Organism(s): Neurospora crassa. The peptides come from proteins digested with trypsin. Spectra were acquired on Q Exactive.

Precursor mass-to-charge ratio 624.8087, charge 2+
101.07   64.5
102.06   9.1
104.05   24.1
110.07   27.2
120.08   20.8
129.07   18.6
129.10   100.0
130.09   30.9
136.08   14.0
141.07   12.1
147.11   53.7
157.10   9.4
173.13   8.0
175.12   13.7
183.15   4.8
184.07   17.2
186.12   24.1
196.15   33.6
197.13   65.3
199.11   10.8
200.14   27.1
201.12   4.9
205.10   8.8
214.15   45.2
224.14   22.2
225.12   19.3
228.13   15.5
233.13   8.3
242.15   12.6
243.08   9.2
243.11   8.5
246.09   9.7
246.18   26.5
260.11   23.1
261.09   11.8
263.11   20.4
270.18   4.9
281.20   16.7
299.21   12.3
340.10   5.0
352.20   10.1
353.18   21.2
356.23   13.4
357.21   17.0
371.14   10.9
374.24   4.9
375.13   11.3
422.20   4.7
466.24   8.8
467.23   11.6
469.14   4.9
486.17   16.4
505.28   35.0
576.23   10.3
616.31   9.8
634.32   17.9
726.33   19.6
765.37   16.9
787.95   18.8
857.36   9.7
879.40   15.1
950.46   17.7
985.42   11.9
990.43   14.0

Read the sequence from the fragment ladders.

The precursor ion at m/z 624.8087 carries charge 2+, so its neutral mass is 1247.603 Da.

y ladder, read from the C-terminal end, beginning with water plus a proton (19.018):
y1 147.11: +128.09 = K
y2 246.18: +99.07 = V
y3 374.24: +128.06 = Q
y4 505.28: +131.04 = M
y5 634.32: +129.04 = E
y6 765.37: +131.05 = M
y7 879.40: +114.03 = N
MH+ exceeds the last y ion by 369.21, corresponding to a stretch of undetermined residues

So far the sequence reads {369.21}NMEMQVK, with masses in place of the unread parts.

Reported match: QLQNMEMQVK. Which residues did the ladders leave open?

369.21 Da is QLQ, whose residues add up to 369.201.
Calculated mass 1247.600 Da; observed 1247.603 Da.

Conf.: 99%
Ion assignments: 129.10 [y1-H2O] | 101.07 [a1] | 147.11 [y1] | 214.15 [a2] | 505.28 [y4] | 130.09 [y1-NH3] | 200.14 [internal-QV-CO] | 246.18 [y2] | 104.05 [immonium M] | 260.11 [internal-MQ] | 224.14 [b2-H2O] | 353.18 [b3-NH3] | 726.33 [b6-H2O] | 225.12 [b2-NH3] | 634.32 [y5] | 357.21 [y3-NH3] | 765.37 [y6] | 228.13 [internal-QV] | 879.40 [y7] | 990.43 [y8-NH3] | 356.23 [y3-H2O] | 242.15 [b2] | 985.42 [b8-H2O] | 261.09 [internal-ME] | 467.23 [b4-NH3] | 375.13 [internal-NME] | 352.20 [b3-H2O] | 616.31 [y5-H2O] | 857.36 [b7-H2O] | 246.09 [internal-NM] | 243.08 [internal-ME-H2O] | 102.06 [immonium E] | 466.24 [b4-H2O] | 243.11 [internal-QN] | 374.24 [y3]